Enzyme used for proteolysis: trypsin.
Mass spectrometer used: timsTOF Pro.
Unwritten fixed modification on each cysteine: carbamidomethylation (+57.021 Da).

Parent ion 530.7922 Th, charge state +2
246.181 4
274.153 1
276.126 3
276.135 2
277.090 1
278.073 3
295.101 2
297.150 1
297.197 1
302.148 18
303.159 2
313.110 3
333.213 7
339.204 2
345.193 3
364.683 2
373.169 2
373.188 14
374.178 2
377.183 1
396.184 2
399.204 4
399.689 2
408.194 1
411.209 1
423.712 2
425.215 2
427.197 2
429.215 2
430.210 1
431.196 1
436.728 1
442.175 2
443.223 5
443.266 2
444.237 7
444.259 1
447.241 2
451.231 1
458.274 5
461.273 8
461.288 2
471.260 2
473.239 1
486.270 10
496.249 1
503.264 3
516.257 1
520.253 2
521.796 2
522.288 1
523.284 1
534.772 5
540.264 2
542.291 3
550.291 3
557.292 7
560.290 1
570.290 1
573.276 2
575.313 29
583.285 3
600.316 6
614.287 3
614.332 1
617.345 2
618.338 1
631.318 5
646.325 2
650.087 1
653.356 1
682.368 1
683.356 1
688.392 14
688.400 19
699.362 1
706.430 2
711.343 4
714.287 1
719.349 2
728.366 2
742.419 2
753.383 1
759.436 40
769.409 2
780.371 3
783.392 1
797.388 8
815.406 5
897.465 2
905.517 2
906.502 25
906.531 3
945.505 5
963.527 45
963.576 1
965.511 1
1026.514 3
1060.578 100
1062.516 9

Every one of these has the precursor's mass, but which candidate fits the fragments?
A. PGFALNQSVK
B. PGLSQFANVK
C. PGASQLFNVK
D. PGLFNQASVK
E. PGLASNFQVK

Choice A (PGFALNQSVK). b and y ions matched in the spectrum: 14 for A, 4 for B, 4 for C, 6 for D and 5 for E.

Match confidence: 99%
Annotated peaks:
1060.578: p
963.527: y9
759.436: y7
575.313: y5
906.502: y8
688.400: y6
302.148: b3
373.188: b4
486.270: b5
797.388: b8-H2O
461.273: y4
333.213: y3
600.316: b6
458.274: a5
815.406: b8
945.505: y9-H2O
443.223: internal LNQS
246.181: y2
711.343: b7-NH3
583.285: b6-NH3
345.193: a4
276.135: internal GFA
742.419: y7-NH3
443.266: y4-H2O
521.796: p-H2O++
728.366: b7
274.153: a3